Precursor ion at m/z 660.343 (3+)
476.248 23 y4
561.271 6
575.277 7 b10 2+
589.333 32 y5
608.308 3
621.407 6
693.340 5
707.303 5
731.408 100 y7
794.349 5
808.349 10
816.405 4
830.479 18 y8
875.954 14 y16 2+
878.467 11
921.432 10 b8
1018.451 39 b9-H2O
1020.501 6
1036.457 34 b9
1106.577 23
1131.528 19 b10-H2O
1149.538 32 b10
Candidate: EVTGAK[Carbamidomethyl]YDDLVAAIETAR
Estimated confidence: less likely
Not ruled out: EVTGAKYD[Carbamidomethyl]DLVAAIETAR, less likely

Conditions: Biological source: Arabidopsis thaliana. In vivo substrate trapping of the chloroplast chaperone CLPC1 in Arabidopsis thaliana. Rosette leaf extracts from plants expressing STREPII-tagged CLPC1 wild type or a Walker B trap mutant were affinity purified and analysed by gel-slice LC-MS/MS to find enriched interactors. Sample conditions: material: rosette leaf, StrepTactin affinity eluate. Protein cleavage by trypsin. The mass spectrometer used for acquisition was Q Exactive.